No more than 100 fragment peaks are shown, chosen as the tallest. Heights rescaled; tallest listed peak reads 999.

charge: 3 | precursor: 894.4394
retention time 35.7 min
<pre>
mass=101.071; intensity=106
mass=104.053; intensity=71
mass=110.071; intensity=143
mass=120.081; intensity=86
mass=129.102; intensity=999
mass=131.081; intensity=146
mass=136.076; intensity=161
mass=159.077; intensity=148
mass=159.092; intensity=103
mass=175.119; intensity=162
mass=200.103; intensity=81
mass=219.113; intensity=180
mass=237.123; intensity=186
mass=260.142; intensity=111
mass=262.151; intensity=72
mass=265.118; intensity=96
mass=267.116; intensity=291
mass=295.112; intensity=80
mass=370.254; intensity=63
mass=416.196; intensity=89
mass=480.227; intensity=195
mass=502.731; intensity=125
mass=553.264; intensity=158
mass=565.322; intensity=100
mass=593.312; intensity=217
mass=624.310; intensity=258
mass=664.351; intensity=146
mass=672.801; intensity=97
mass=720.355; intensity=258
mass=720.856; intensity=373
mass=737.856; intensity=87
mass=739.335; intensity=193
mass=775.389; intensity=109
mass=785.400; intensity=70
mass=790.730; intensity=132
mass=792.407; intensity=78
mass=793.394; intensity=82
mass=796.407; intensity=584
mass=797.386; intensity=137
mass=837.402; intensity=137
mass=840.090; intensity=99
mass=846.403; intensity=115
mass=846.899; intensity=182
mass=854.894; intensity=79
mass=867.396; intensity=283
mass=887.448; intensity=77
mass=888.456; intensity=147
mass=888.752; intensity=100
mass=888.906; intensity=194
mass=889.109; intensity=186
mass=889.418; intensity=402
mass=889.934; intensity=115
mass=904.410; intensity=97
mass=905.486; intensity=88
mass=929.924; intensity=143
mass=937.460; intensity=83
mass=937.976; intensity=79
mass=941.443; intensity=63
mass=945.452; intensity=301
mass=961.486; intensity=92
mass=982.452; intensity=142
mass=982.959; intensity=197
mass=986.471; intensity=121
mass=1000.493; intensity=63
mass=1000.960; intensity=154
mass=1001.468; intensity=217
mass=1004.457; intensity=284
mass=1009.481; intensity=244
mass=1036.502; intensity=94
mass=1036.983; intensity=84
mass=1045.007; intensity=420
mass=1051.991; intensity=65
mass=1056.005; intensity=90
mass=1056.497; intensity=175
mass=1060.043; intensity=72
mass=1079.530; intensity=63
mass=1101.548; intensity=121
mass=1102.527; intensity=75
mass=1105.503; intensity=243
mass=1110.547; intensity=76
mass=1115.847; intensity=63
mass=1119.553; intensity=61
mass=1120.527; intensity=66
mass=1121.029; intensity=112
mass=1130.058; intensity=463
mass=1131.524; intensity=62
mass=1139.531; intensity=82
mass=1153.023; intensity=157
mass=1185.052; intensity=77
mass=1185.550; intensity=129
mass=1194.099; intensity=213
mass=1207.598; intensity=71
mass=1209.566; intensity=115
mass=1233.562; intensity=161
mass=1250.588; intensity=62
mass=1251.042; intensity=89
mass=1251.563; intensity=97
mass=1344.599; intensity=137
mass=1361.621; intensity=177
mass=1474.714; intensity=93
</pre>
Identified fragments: 175.12: y(1) +R, 624.31: y(6), 739.34: y(7) +D, 867.40: y(8) +Q, 1004.46: y(9) +H, 502.73: y(9)++, 1105.50: y(10) +T, 1233.56: y(11) +Q, 1361.62: y(12) +Q, 1474.71: y(13) +I, 737.86: y(13)++, 837.40: y(15)++ +AQ, 888.91: y(16)++ +C, 945.45: y(17)++ +L, 1009.48: y(18)++ +Q, 1045.01: y(19)++ +A, 1101.55: y(20)++ +L, 1130.06: y(21)++ +G, 1194.10: y(22)++ +K, 796.41: y(22)+++, 295.11: b(2) +YM, 480.23: b(4) +KG, 593.31: b(5) +L, 664.35: b(6) +A, 792.41: b(7) +Q, 905.49: b(8) +L, 1079.53: b(10) +CA, 1207.60: b(11) +Q, 1344.60: y(12)-NH3, 672.80: y(12)-NH3++, 1000.96: y(18)-NH3++, 775.39: b(7)-NH3, 1056.01: b(19)-H2O++, 1056.50: b(19)-NH3++, 267.12: a(2), 888.75: precursor-NH3+++, 131.08: AS-CO internal, 159.08: AS internal, 200.10: AQ internal, 260.14: MK internal, 416.20: AQLC internal, 101.07: immonium Q, 104.05: immonium M, 110.07: immonium H, 120.08: immonium F, 136.08: immonium Y, 1001.47: y(18)-NH3++ iso1
Match: YMKGLAQLCAQIQQTHQDASGSFR - near certain
PTMs: none; Molecular formula: C114H181N35O36S2; Intensity explained: 53%; Backbone bonds with an ion: 18 of 23; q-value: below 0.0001; Protein: RNA polymerase sigma factor SigA (sigA, B2UM02); Position in protein: 319-342; Measured neutral mass: 2680.296 Da; Order taken from the database: Y1-M2, A19-F23

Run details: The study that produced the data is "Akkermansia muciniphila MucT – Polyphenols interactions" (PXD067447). The sample comes from Akkermansia muciniphila ATCC BAA-835. Experimental condition: strain: MucT (ATCC BAA-835); material: cells; medium: basal medium; treatment: vehicle control; time: 12 h. Proteins were proteolysed with trypsin. The mass spectrometer used was Orbitrap Exploris 480, with HCD as the fragmentation method.